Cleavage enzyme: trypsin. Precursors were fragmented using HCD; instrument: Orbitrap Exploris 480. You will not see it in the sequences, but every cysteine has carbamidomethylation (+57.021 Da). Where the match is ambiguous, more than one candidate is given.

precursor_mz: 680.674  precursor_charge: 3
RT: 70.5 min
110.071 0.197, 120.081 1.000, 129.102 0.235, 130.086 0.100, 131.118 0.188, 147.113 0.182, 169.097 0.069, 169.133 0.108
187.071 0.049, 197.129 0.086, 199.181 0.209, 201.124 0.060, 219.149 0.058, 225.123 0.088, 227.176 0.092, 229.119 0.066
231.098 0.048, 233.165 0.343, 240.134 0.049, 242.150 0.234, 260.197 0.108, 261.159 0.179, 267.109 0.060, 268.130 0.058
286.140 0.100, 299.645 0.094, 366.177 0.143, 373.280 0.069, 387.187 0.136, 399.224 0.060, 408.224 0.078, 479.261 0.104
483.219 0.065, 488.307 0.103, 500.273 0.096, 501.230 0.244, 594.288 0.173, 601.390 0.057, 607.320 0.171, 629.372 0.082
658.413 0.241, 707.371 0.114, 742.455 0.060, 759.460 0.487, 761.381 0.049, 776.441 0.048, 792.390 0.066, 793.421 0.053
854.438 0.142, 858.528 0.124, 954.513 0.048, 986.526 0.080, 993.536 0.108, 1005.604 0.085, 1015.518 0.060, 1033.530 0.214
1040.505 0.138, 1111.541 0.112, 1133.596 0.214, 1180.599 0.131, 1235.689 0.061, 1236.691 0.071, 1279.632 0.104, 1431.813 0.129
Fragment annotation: 120.081 -> F immonium, 233.165 -> a2, 501.230 -> internal-PSTSQ, 129.102 -> y1-H2O, 147.113 -> y1, 261.159 -> b2, 594.288 -> y5, 854.438 -> y7, 1040.505 -> y9, 707.371 -> y6, 1111.541 -> y10, 479.261 -> y4, 1279.632 -> y12, 286.140 -> internal-PST, 130.086 -> y1-NH3, 408.224 -> y3, 268.130 -> internal-PST-H2O, 761.381 -> b7, 240.134 -> y4²⁺
Suggested sequence: LFPSTSQPAAGEFLDAFNK
Confidence: secure
Modified residues: none
Calculated monoisotopic mass: 2039.0000 Da
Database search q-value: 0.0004